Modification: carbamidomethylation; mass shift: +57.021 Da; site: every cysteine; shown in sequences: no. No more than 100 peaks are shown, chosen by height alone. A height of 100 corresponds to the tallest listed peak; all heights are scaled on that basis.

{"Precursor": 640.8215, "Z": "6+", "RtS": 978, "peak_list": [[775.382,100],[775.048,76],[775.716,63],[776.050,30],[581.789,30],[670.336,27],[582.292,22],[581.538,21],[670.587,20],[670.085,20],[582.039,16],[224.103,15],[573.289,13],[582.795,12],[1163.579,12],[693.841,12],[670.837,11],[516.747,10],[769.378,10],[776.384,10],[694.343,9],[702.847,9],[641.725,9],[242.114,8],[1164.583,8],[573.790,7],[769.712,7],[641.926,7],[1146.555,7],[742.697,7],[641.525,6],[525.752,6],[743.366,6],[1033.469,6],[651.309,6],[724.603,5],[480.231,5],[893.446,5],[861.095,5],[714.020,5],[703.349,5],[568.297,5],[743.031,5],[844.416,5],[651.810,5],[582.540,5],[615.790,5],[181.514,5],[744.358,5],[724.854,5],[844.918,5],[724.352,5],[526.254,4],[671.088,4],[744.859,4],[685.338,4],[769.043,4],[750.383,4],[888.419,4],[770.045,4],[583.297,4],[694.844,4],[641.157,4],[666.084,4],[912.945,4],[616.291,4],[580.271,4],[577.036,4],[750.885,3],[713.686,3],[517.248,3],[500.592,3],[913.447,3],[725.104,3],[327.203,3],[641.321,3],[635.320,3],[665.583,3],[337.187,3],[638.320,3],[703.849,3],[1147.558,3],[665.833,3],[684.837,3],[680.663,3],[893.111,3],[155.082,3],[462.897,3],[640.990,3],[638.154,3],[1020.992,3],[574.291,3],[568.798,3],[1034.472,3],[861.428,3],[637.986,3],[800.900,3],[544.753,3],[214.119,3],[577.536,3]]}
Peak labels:
int. PG 155.082
int. AAA 214.119
int. PGS-18 224.103
int. PGS 242.114
y9(2+) 480.231
b12-18(2+) 516.747
b12-18(2+) isotope 517.248
b12(2+) 525.752
b12(2+) isotope 526.254
y10(2+) 544.753
b13-18(2+) 573.289
b13-18(2+) isotope 573.790
b13-18(2+) 2nd isotope 574.291
y11(2+) 580.271
y12(2+) 615.790
y12(2+) isotope 616.291
p-17(6+) 637.986
p-17(6+) isotope 638.154
p-17(6+) 2nd isotope 638.320
y13(2+) 651.309
y13(2+) isotope 651.810
y20(3+) 680.663
b16-18(2+) 693.841
b16-18(2+) isotope 694.343
b16-18(2+) 2nd isotope 694.844
b16(2+) 702.847
b16(2+) isotope 703.349
b16(2+) 2nd isotope 703.849
y21(3+) 713.686
y21(3+) isotope 714.020
y22(3+) 742.697
y22(3+) isotope 743.031
y22(3+) 2nd isotope 743.366
y15(2+) 744.358
y15(2+) isotope 744.859
b17-18(2+) 750.383
b17-18(2+) isotope 750.885
y23(3+) 775.048
y23(3+) isotope 775.382
y23(3+) 2nd isotope 775.716
y23(3+) 3rd isotope 776.050
y16(2+) 800.900
y17(2+) 844.416
y17(2+) isotope 844.918
y8 888.419
y27(3+) 893.111
y27(3+) isotope 893.446
y18(2+) 912.945
y18(2+) isotope 913.447
b12-17 1033.469
b12-17 isotope 1034.472
b13-17 1146.555
b13-17 isotope 1147.558
b13 1163.579
b13 isotope 1164.583
Possible peptides:
* QSSVSAPHGAAGIPGSLPSVSQHSLSVAAAEAGGHHTHSR (0.99)
Molecular formula: C161H255N55O55 | Theoretical neutral mass: 3838.8848 Da | Error: +0.2 ppm | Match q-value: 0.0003 | Source protein: Uncharacterized protein (CHLRE_06g305400v5, A0A2K3DRA4) | Organism: Chlamydomonas reinhardtii | Observed mass: 3838.885 Da | Stretches of unproven order: Q1-G12, P14-S16, S21-Q22, S26-V27, G33-R40

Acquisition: The biological source of the sample is Chlamydomonas reinhardtii. The sample: strain: CC-4422 (dhc1b-3, mt+); genotype: dhc1b-3 temperature-sensitive dynein-2 heavy chain mutant; material: cilia; treatment: 34 °C for 10 hours, in situ DSSO cross-linking; medium: Tris-acetate-phosphate (TAP); extract: DSSO cross-linked peptides, size exclusion chromatography fraction; fraction: SEC B2. Cleaved with trypsin. These spectra were measured on Orbitrap Eclipse.